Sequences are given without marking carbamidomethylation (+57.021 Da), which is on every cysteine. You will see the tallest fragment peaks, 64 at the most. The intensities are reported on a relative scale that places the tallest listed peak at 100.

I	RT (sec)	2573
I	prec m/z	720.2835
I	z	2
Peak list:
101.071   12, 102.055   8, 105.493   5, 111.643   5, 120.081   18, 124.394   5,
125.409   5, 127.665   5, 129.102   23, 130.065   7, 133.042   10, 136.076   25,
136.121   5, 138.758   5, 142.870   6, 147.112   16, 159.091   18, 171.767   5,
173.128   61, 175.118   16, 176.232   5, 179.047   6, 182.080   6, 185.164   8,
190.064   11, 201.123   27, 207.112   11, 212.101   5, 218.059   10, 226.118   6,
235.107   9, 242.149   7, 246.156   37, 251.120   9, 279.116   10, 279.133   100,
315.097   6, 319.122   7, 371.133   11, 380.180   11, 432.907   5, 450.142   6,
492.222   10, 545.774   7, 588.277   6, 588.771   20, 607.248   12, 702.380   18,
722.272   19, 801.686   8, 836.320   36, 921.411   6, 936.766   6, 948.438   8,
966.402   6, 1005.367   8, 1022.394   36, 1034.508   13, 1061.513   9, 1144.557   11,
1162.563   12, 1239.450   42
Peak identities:
y1: 175.118
y2: 246.156
y4: 492.222
y5: 607.248
y6: 722.272
y7: 836.320
y8: 1022.394
y10: 1239.450
b2: 201.123
y8-NH3: 1005.367
a2: 173.128
imm C(cam): 133.042
imm W: 159.091
Hits:
#1 SIGCWNDDMN[Deamidated]AR (prob. 0.99)
Elemental formula: C57H86N18O22S2 | Monoisotopic mass: 1438.5605 Da | Mass error: -5.6 ppm | Share of listed intensity explained: 38% | Bonds covered: 8 of 11 | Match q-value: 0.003 | Protein: Collagen alpha-1(XII) chain-like isoform X1 (LOC116294037, A0A6P8HM18) | Residues: 175-186

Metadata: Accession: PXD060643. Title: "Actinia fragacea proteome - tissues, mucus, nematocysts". Sample: Actinia fragacea. Recorded for this sample: material: nematocysts; extract: SDT buffer protein extract, trypsin digest. Digestion enzyme: trypsin. The mass spectrometer was Q Exactive HF.